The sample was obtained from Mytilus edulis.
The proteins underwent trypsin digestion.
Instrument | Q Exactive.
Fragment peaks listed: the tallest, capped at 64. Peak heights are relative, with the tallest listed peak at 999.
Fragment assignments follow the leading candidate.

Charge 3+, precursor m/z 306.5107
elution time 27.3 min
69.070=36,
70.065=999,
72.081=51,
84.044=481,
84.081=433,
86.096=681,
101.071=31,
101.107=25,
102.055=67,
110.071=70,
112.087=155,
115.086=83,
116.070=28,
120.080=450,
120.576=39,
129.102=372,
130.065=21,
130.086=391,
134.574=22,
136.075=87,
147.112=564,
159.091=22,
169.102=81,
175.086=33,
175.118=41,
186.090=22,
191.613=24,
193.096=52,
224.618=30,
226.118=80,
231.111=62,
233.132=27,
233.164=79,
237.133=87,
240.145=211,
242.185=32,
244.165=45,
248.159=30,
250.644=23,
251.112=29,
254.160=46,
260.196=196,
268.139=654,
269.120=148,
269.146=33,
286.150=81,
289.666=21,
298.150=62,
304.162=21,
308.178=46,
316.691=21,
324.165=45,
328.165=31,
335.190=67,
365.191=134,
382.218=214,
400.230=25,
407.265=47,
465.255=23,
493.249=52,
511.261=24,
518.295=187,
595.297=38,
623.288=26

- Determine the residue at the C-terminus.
  K, that is, lysine.

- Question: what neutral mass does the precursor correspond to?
  By the relation M = (m/z − 1.00728) × 3, M is 916.510 Da.

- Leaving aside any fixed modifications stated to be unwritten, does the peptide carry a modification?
  No, there is none to report.

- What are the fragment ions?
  {"y1 +K": 147.112, "y2 +I": 260.196, "y3 +F": 407.265, "y5++ +PQ": 316.691, "b2 +ER": 286.150, "b4 +PQ": 511.261, "y1-H2O": 129.102, "y1-NH3": 130.086, "y2-H2O": 242.185, "y4-NH3": 518.295, "y5-NH3++": 308.178, "b2-H2O": 268.139, "b2-NH3": 269.120, "b2-H2O++": 134.574, "b3-H2O": 365.191, "b4-H2O": 493.249, "a1": 102.055, "int(PQ)": 226.118, "int(RP)": 254.160, "int(RPQ)": 382.218, "Imm-P": 70.065, "Imm-E-H2O": 84.044, "Imm-K-NH3": 84.081, "Imm-L/I": 86.096, "Imm-Q": 101.071, "Imm-K": 101.107, "Imm-R-NH3": 112.087, "Imm-F": 120.080}

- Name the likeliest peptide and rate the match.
  1) ERPQFIK: fairly high

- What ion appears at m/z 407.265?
  mz=407.265; ion=y3; description=the last 3 residues (FIK), charge 1+

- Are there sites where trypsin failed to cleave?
  Missed cleavages: none.

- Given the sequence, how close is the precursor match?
  By calculation the m/z is 306.5116, which means an error of -3.0 ppm.